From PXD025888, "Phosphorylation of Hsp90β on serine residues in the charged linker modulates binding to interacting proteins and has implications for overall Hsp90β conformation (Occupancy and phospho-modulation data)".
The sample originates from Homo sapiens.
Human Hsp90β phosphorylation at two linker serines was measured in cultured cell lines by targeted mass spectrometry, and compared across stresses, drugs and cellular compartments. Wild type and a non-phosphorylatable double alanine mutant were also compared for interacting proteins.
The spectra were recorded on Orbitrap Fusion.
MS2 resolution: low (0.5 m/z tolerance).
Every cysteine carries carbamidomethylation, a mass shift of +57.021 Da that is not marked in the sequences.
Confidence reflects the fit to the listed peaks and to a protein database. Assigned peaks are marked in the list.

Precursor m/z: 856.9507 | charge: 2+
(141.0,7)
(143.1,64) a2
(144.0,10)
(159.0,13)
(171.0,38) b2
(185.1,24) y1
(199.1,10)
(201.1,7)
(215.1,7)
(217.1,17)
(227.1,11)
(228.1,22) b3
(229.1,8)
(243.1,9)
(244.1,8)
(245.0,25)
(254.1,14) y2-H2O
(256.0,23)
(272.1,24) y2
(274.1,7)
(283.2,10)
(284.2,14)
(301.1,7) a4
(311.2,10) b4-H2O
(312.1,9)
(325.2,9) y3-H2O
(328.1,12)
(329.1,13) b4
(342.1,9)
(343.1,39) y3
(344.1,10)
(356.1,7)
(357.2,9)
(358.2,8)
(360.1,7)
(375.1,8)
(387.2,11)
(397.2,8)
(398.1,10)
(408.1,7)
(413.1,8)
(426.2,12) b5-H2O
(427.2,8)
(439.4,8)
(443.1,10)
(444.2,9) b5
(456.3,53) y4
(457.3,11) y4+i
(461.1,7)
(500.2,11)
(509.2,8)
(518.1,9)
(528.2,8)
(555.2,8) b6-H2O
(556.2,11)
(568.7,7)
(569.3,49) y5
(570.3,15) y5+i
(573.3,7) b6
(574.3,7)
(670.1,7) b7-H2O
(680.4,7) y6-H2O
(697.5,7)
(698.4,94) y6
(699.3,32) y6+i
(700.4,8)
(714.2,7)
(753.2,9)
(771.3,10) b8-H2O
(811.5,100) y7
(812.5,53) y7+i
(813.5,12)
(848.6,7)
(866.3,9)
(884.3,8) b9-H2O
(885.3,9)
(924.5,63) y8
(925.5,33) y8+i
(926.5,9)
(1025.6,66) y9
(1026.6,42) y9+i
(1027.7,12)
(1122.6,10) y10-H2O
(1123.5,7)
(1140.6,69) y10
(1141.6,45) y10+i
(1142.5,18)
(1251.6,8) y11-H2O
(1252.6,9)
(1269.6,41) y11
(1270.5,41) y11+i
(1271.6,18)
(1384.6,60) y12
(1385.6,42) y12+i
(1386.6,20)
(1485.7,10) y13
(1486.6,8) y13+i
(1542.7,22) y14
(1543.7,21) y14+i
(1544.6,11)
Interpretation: GLGTDEDTLIEILASR[+10.0083] 0.99
Mods: a heavy SILAC label on R16
Chemical formula: C66[13C]6H123N15[15N]4O28
Precursor error: +0.0 ppm
Intensity explained: 70%
Backbone bonds with an ion: 14 of 15
Protein: Annexin A1 (ANXA1, P04083)
Protein positions: 129-144